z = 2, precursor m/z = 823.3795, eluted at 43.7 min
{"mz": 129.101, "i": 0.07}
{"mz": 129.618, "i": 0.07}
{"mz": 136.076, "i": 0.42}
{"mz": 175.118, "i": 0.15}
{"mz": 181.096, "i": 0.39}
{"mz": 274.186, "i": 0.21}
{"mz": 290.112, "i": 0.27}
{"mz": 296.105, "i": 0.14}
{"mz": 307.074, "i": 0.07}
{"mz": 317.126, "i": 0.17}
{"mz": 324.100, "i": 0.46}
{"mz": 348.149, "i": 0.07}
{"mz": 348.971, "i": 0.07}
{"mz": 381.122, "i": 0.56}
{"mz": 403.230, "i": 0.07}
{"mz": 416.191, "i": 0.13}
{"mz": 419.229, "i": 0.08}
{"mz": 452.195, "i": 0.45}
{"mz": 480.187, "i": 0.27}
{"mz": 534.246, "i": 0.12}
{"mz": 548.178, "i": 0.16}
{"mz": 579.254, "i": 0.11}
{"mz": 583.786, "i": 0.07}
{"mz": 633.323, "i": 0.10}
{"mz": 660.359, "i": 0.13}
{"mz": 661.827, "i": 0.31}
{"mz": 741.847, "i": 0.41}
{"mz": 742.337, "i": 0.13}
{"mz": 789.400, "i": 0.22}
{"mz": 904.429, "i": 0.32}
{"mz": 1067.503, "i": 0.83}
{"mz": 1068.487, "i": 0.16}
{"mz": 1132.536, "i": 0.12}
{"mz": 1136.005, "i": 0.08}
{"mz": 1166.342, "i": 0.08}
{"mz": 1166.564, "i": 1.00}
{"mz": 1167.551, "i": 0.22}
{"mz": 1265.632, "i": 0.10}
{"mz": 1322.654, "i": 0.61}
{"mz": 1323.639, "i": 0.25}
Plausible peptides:
- YC[Carbamidomethyl]GVVYDEKEEVR (0.99)
PTMs: carbamidomethylation on C2 | Elemental formula: C71H108N18O25S | Theoretical neutral mass: 1644.7454 Da | Precursor error: -0.6 ppm | Matched intensity: 77% | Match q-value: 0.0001 | Source protein: 3'-5' exonuclease domain-containing protein (MARPO_0072s0029, A0A2R6WN62) | Taxon: Marchantia polymorpha | Neutral mass: 1644.744 Da | Residues whose order the peaks leave open: K9-E10
Assignments:
{"mz": 129.101, "i": 0.07} "?"
{"mz": 129.618, "i": 0.07} "?"
{"mz": 136.076, "i": 0.42} "imm. Y"
{"mz": 175.118, "i": 0.15} "y1"
{"mz": 181.096, "i": 0.39} "?"
{"mz": 274.186, "i": 0.21} "y2"
{"mz": 290.112, "i": 0.27} "?"
{"mz": 296.105, "i": 0.14} "a2"
{"mz": 307.074, "i": 0.07} "?"
{"mz": 317.126, "i": 0.17} "int C[Carbamidomethyl]GV"
{"mz": 324.100, "i": 0.46} "b2"
{"mz": 348.149, "i": 0.07} "?"
{"mz": 348.971, "i": 0.07} "?"
{"mz": 381.122, "i": 0.56} "b3"
{"mz": 403.230, "i": 0.07} "y3"
{"mz": 416.191, "i": 0.13} "?"
{"mz": 419.229, "i": 0.08} "int GVVY"
{"mz": 452.195, "i": 0.45} "a4"
{"mz": 480.187, "i": 0.27} "b4"
{"mz": 534.246, "i": 0.12} "y8++"
{"mz": 548.178, "i": 0.16} "?"
{"mz": 579.254, "i": 0.11} "b5"
{"mz": 583.786, "i": 0.07} "y9++"
{"mz": 633.323, "i": 0.10} "y10++"
{"mz": 660.359, "i": 0.13} "y5"
{"mz": 661.827, "i": 0.31} "y11++"
{"mz": 741.847, "i": 0.41} "y12++"
{"mz": 742.337, "i": 0.13} "b6"
{"mz": 789.400, "i": 0.22} "y6"
{"mz": 904.429, "i": 0.32} "y7"
{"mz": 1067.503, "i": 0.83} "y8"
{"mz": 1068.487, "i": 0.16} "?"
{"mz": 1132.536, "i": 0.12} "?"
{"mz": 1136.005, "i": 0.08} "?"
{"mz": 1166.342, "i": 0.08} "?"
{"mz": 1166.564, "i": 1.00} "y9"
{"mz": 1167.551, "i": 0.22} "?"
{"mz": 1265.632, "i": 0.10} "y10"
{"mz": 1322.654, "i": 0.61} "y11"
{"mz": 1323.639, "i": 0.25} "?"

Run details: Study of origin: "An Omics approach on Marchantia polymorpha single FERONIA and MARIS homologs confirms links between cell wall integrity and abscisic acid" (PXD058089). The sample derives from Marchantia polymorpha. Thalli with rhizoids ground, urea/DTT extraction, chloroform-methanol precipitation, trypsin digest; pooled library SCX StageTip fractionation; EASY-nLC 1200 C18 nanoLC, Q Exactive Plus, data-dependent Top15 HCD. The sample: run type: fraction series; material: thallus with rhizoids; pooled conditions: Tak-1, Tak-2, Mpfer-1, Mpmri-1; extract: strong cation exchange fractionation; fraction: SCX fraction 7. The digest was prepared with trypsin. The mass spectrometer used was Q Exactive Plus, with HCD as the fragmentation method.